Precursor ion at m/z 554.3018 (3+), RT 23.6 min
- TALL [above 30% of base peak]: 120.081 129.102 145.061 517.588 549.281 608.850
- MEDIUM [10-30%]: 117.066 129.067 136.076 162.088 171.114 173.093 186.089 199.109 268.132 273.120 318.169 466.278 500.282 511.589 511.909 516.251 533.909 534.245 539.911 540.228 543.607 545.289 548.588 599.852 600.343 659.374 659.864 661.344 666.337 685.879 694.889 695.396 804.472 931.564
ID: SGQATPTSPIKKFPTT, probability 90%
Chemical formula: C74H121N19O24
Theoretical neutral mass: 1659.8832 Da
Share of listed intensity explained: 37%
Bonds covered: 6 of 15
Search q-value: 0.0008
Protein match: Protein phosphatase 1 regulatory subunit 12A (PPP1R12A, O14974)
Position in protein: 402-417
Residues whose order the peaks leave open: S1-G2, P6-S8, P9-F13, P14-T16
Marked peaks: {"608.850": "y11^2", "120.081": "Imm-F", "145.061": "b2", "659.374": "y12^2", "318.169": "y3", "273.120": "b3", "931.564": "y8", "695.396": "y13^2 13C", "694.889": "y13^2", "117.066": "a2", "599.852": "y11-18^2", "600.343": "y11-17^2", "685.879": "y13-18^2", "466.278": "y8^2"}

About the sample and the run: The analysed material came from Homo sapiens. The sample: material: blood serum; clinical group: healthy; extract: endogenous peptides (below 10 kDa ultrafiltrate, C18 desalted). Take into account that no protease digestion was applied to these peptides. Acquisition was done on Q Exactive HF.